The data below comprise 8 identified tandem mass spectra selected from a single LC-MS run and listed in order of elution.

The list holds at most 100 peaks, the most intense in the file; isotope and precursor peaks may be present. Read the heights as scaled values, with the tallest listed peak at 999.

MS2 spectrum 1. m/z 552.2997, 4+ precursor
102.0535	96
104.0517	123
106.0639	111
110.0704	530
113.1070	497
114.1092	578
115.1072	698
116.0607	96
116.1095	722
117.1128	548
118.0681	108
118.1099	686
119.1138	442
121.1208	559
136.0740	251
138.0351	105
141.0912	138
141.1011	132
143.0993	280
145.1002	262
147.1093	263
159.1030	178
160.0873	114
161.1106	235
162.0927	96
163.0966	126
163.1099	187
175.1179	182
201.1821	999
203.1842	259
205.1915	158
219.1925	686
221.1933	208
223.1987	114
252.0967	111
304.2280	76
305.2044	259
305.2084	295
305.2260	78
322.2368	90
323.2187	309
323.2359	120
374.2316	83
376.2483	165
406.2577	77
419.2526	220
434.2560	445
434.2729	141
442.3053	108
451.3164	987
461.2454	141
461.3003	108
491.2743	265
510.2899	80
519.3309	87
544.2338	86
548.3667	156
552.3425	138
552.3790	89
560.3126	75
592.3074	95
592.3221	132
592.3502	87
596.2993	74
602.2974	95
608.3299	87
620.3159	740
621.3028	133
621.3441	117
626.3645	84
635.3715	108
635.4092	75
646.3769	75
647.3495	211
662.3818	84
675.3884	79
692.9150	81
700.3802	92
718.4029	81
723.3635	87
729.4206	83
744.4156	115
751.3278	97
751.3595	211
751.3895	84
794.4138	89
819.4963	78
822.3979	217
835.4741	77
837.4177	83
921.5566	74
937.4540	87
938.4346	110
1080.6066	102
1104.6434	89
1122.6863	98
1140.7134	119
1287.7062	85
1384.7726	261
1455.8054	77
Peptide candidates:
- (itraq8)-EGEMADEEQK(itraq8)K(itraq8), probability 99%
Molecular formula: C72[13C]21H156N23[15N]3O32S
Explained intensity: 46%
Bond coverage: 9 of 10
Annotated peaks: 451.32 [y1] | 442.31 [y2++] | 1140.71 [y4] | 635.37 [y5++] | 1384.77 [y6] | 1455.81 [y7] | 434.26 [b1] | 491.27 [b2] | 620.32 [b3] | 751.36 [b4] | 822.40 [b5] | 1122.69 [y4-H2O] | 626.36 [y5-H2O++] | 602.30 [b3-H2O] | 406.26 [a1] | 592.32 [a3] | 723.36 [a4] | 102.05 [immonium E] | 104.05 [immonium M] | 305.21 [cleaved tag] | 113.11 [reporter] | 114.11 [reporter] | 115.11 [reporter] | 116.11 [reporter] | 117.11 [reporter] | 118.11 [reporter] | 119.11 [reporter] | 121.12 [reporter]

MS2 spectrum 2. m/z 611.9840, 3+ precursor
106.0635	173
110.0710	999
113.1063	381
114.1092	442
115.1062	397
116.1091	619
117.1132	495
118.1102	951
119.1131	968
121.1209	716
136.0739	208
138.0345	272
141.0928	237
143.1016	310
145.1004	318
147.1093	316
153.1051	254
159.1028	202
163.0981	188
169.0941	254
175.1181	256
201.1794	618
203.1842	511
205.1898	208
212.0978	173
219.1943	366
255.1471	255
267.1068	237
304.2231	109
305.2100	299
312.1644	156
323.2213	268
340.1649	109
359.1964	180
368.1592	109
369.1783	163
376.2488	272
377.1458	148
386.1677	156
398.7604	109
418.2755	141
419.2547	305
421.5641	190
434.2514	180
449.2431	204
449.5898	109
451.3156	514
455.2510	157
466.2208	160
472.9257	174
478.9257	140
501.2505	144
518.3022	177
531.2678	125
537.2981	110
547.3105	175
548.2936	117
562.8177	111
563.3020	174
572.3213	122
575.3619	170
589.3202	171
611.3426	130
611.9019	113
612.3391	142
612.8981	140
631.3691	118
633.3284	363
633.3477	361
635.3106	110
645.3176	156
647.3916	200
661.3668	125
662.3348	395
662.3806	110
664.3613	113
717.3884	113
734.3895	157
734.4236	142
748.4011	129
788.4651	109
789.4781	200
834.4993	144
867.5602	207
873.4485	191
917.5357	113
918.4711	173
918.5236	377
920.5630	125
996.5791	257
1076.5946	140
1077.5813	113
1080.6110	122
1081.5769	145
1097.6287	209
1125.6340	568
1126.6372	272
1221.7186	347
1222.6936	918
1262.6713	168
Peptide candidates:
- (itraq8)-NQDPNQVTPYTPR, probability 90%
Molecular formula: C72[13C]7H124N23[15N]O26
Explained intensity: 31%
Bond coverage: 7 of 12
Annotated peaks: 175.12 [y1] | 633.33 [y5] | 734.39 [y6] | 419.25 [b1] | 547.31 [b2] | 662.33 [b3] | 873.45 [b5] | 255.15 [y2-NH3] | 635.31 [y11-H2O++] | 645.32 [b3-NH3] | 136.07 [immonium Y] | 305.21 [cleaved tag] | 113.11 [reporter] | 114.11 [reporter] | 115.11 [reporter] | 116.11 [reporter] | 117.11 [reporter] | 118.11 [reporter] | 119.11 [reporter] | 121.12 [reporter]

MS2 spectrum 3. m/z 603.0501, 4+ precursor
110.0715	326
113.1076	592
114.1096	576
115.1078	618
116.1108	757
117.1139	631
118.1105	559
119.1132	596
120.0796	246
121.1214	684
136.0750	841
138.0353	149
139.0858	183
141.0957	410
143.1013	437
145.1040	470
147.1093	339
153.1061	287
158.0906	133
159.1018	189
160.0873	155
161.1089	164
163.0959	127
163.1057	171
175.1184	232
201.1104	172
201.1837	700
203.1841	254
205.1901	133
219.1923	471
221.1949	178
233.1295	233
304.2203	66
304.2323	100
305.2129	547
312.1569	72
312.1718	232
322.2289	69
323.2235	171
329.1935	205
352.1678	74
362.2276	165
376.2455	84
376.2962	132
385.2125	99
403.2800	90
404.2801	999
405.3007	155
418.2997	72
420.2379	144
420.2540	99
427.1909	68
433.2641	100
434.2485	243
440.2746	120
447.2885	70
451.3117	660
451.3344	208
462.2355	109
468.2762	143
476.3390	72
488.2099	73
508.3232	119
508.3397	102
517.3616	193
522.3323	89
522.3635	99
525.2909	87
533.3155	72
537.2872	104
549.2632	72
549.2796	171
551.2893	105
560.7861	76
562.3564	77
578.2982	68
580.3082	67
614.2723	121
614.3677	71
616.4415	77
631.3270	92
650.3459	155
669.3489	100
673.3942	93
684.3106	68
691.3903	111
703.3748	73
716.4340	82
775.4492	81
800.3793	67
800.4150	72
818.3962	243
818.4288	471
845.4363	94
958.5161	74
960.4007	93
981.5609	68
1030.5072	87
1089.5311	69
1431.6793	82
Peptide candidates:
- (itraq8)-VPMTNMNMRPDPATGYPGR, probability 90%
Molecular formula: C95[13C]7H165N30[15N]O30S3
Explained intensity: 43%
Bond coverage: 8 of 18
Annotated peaks: 175.12 [y1] | 329.19 [y3] | 549.28 [y5] | 818.43 [y8] | 1030.51 [y10] | 1431.68 [y13] | 404.28 [b1] | 1089.53 [b17++] | 158.09 [y1-NH3] | 312.17 [y3-NH3] | 800.42 [y8-H2O] | 614.37 [b3-H2O] | 136.08 [immonium Y] | 305.21 [cleaved tag] | 113.11 [reporter] | 114.11 [reporter] | 115.11 [reporter] | 116.11 [reporter] | 117.11 [reporter] | 118.11 [reporter] | 119.11 [reporter] | 121.12 [reporter]

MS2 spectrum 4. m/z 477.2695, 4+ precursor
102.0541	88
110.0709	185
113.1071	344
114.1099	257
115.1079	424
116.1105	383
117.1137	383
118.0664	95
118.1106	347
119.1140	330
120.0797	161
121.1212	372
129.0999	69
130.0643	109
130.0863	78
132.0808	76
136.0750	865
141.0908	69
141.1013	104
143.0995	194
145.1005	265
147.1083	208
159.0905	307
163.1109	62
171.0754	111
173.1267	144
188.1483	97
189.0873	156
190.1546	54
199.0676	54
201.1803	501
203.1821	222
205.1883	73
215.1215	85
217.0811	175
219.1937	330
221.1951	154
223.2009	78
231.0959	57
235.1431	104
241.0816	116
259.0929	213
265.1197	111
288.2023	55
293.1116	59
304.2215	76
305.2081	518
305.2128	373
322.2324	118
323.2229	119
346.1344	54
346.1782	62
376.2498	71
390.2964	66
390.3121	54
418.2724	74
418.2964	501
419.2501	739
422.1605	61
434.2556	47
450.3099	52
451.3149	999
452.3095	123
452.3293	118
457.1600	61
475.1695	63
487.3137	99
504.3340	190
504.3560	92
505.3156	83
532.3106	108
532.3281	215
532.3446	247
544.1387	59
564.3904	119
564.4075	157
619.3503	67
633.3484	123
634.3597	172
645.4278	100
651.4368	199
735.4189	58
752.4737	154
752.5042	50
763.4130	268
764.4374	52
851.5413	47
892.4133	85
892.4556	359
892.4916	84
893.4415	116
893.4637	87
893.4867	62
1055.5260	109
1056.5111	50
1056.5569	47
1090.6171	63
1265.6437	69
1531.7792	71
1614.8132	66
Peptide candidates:
- (itraq8)-ISEEEYVTSIK(itraq8), probability 99%
Molecular formula: C71[13C]14H140N18[15N]2O28
Explained intensity: 44%
Bond coverage: 9 of 10
Annotated peaks: 451.31 [y1] | 564.41 [y2] | 651.44 [y3] | 752.47 [y4] | 851.54 [y5] | 418.30 [b1] | 634.36 [b3] | 763.41 [b4] | 892.46 [b5] | 1055.53 [b6] | 487.31 [b2-H2O] | 390.30 [a1] | 735.42 [a4] | 475.17 [int(SEEE)] | 102.05 [immonium E] | 136.08 [immonium Y] | 305.21 [cleaved tag] | 113.11 [reporter] | 114.11 [reporter] | 115.11 [reporter] | 116.11 [reporter] | 117.11 [reporter] | 118.11 [reporter] | 119.11 [reporter] | 121.12 [reporter] | 893.46 [b5 isotope]

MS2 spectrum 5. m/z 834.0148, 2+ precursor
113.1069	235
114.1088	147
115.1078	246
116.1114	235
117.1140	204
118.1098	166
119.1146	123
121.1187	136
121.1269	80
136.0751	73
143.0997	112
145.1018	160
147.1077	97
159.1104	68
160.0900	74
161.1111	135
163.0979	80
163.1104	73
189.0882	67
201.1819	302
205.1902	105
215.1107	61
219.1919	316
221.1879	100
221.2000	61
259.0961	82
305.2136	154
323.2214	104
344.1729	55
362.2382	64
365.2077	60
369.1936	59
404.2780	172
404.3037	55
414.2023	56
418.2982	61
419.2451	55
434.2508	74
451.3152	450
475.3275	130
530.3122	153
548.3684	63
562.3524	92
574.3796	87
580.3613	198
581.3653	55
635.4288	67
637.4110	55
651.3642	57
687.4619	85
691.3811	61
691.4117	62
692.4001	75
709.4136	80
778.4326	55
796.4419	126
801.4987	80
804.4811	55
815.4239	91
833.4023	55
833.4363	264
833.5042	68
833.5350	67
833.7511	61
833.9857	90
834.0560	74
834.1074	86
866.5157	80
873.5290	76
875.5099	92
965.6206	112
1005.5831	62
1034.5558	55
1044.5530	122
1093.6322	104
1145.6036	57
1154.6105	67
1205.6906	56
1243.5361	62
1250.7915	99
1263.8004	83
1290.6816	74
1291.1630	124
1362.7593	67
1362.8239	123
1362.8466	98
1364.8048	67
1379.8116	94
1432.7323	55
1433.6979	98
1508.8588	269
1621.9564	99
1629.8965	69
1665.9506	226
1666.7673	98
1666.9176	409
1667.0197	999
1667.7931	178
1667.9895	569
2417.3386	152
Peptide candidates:
- (itraq8)-VAVLNAASSVK(itraq8), probability 90%
Molecular formula: C60[13C]14H131N19[15N]2O21
Explained intensity: 29%
Bond coverage: 6 of 10
Annotated peaks: 451.32 [y1] | 637.41 [y3] | 866.52 [y6] | 1093.63 [y8] | 404.28 [b1] | 574.38 [b3] | 687.46 [b4] | 801.50 [b5] | 1667.02 [prec] | 113.11 [reporter] | 114.11 [reporter] | 115.11 [reporter] | 116.11 [reporter] | 117.11 [reporter] | 118.11 [reporter] | 119.11 [reporter] | 121.12 [reporter]

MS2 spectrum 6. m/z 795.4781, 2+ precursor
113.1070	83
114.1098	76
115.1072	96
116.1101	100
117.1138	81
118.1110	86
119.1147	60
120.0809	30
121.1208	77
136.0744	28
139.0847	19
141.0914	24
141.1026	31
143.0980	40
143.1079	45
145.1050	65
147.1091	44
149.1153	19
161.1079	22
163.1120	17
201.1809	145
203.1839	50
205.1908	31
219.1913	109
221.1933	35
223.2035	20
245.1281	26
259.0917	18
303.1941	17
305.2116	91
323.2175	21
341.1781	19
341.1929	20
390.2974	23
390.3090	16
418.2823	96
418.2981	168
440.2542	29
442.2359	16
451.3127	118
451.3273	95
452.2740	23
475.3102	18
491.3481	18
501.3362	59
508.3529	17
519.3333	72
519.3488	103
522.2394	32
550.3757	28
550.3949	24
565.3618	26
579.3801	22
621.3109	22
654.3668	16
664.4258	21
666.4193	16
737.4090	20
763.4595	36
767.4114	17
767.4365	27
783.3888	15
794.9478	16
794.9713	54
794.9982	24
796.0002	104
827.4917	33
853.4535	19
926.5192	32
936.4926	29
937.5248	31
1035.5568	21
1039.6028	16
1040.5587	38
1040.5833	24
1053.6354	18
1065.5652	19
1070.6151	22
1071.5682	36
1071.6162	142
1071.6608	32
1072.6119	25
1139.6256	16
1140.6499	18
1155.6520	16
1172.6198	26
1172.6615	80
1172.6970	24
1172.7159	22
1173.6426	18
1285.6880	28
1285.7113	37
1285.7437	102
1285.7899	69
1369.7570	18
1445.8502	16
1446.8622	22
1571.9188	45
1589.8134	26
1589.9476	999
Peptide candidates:
- (itraq8)-LTPFYNVK(itraq8), probability 99%
Molecular formula: C62[13C]14H120N16[15N]2O18
Explained intensity: 53%
Bond coverage: 6 of 7
Annotated peaks: 451.31 [y1] | 550.39 [y2] | 664.43 [y3] | 827.49 [y4] | 1071.62 [y6] | 1172.66 [y7] | 418.30 [b1] | 519.35 [b2] | 763.46 [b4] | 926.52 [b5] | 1040.58 [b6] | 1139.63 [b7] | 1155.65 [y7-NH3] | 501.34 [b2-H2O] | 390.30 [a1] | 491.35 [a2] | 1589.95 [prec] | 136.07 [immonium Y] | 305.21 [cleaved tag] | 113.11 [reporter] | 114.11 [reporter] | 115.11 [reporter] | 116.11 [reporter] | 117.11 [reporter] | 118.11 [reporter] | 119.11 [reporter] | 121.12 [reporter] | 1072.61 [y6 isotope]

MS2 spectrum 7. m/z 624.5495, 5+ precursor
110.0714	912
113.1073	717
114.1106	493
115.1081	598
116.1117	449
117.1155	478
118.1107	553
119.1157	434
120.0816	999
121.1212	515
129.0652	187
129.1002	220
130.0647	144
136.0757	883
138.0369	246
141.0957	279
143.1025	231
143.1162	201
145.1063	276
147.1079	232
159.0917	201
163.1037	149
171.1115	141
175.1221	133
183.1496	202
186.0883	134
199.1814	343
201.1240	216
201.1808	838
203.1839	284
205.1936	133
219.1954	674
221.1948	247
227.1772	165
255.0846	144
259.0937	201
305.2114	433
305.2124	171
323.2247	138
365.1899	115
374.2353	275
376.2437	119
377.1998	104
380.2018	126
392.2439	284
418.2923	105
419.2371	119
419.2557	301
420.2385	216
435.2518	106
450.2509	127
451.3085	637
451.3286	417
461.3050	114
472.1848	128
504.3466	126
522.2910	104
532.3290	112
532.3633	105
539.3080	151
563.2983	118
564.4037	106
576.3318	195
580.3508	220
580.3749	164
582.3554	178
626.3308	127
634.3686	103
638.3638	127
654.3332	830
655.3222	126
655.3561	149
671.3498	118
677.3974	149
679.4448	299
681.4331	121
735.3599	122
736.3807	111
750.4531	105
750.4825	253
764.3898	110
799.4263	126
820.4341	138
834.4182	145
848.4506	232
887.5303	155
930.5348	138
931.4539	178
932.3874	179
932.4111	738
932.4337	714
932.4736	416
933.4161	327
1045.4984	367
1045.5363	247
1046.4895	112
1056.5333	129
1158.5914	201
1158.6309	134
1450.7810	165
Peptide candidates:
- (itraq8)-SFDYDLLIIGAGVGGHGAALHAVEK(itraq8), probability 90%
Molecular formula: C128[13C]14H224N36[15N]2O40
Explained intensity: 40%
Bond coverage: 11 of 24
Species: Arachis hypogaea
Annotated peaks: 451.31 [y1] | 580.35 [y2] | 750.45 [y4] | 887.53 [y5] | 1450.78 [y12] | 392.24 [b1] | 539.31 [b2] | 654.33 [b3] | 932.43 [b5] | 1045.50 [b6] | 1158.59 [b7] | 435.25 [y5-H2O++] | 626.33 [a3] | 110.07 [immonium H] | 136.08 [immonium Y] | 305.21 [cleaved tag] | 113.11 [reporter] | 114.11 [reporter] | 115.11 [reporter] | 116.11 [reporter] | 117.12 [reporter] | 118.11 [reporter] | 119.12 [reporter] | 121.12 [reporter]

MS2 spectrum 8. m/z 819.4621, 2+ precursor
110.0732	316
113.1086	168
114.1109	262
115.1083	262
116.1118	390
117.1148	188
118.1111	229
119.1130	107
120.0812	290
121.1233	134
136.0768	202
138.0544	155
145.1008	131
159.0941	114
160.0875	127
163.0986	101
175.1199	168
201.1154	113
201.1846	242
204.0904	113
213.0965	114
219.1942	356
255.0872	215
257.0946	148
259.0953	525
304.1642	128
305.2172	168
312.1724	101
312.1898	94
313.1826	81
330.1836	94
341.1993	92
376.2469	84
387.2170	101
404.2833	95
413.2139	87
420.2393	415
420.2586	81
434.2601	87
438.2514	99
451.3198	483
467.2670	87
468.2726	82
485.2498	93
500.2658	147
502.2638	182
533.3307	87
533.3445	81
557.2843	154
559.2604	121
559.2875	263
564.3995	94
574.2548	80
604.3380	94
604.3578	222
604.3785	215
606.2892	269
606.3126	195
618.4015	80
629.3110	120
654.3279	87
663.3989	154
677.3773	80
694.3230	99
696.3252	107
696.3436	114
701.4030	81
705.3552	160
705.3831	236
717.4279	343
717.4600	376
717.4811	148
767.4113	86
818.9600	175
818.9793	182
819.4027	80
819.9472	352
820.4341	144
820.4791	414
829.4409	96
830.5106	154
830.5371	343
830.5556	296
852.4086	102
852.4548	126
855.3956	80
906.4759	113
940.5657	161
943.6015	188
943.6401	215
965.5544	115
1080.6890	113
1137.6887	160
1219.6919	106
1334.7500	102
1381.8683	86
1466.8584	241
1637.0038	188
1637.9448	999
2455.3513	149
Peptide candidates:
- (itraq8)-WLLLLEDFER, probability 90%
Molecular formula: C71[13C]7H120N17[15N]O20
Explained intensity: 18%
Bond coverage: 6 of 9
Species: Arachis hypogaea
Annotated peaks: 175.12 [y1] | 304.16 [y2] | 604.38 [b2] | 717.46 [b3] | 830.54 [b4] | 943.64 [b5] | 1334.75 [b8] | 159.09 [immonium W] | 113.11 [reporter] | 114.11 [reporter] | 115.11 [reporter] | 116.11 [reporter] | 117.11 [reporter] | 118.11 [reporter] | 119.11 [reporter]

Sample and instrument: The sample was prepared from Arachis hypogaea. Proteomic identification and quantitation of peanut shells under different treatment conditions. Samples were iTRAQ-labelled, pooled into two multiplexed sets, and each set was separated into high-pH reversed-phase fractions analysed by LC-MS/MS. Protease used: trypsin. The instrument in this experiment was TripleTOF 5600.